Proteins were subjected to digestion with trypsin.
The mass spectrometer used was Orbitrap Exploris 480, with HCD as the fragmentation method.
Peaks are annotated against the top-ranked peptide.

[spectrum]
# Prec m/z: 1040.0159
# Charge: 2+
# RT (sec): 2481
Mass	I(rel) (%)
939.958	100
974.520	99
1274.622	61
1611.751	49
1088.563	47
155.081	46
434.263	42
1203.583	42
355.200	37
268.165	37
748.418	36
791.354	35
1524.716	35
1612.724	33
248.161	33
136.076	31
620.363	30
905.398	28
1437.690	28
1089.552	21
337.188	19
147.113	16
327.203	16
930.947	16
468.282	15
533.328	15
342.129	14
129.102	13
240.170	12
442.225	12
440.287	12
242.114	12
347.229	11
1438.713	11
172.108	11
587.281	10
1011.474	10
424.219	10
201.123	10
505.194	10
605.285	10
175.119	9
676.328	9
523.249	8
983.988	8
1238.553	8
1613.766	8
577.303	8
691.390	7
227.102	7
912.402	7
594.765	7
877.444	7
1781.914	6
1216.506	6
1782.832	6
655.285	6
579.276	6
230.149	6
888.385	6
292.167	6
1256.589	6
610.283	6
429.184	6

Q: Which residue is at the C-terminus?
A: Lysine [K].

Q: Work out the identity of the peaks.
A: y1-H2O 129.102, imm Y 136.076, y1 147.113, PG internal 155.081, b2 201.123, PE internal 227.102, y2-H2O 230.149, SPG internal 242.114, y2 248.161, PGL internal 268.165, a4 327.203, b4-H2O 337.188, y3 347.229, b4 355.200, y4 434.263, a5 440.287, b5 468.282, y5 533.328, y6 620.363, y7 691.390, y8 748.418, y19-H2O++ 930.947, y19++ 939.958, y10 974.520, y11 1088.563, y12 1203.583, y13 1274.622, y14 1437.690, y15 1524.716, y16 1611.751

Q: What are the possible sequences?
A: LSPGLSSYADNPEGASVSVTK
Confidence: 99%

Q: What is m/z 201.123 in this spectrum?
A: m/z 201.123 is identified as b2, representing the first 2 residues (LS), charge 1+.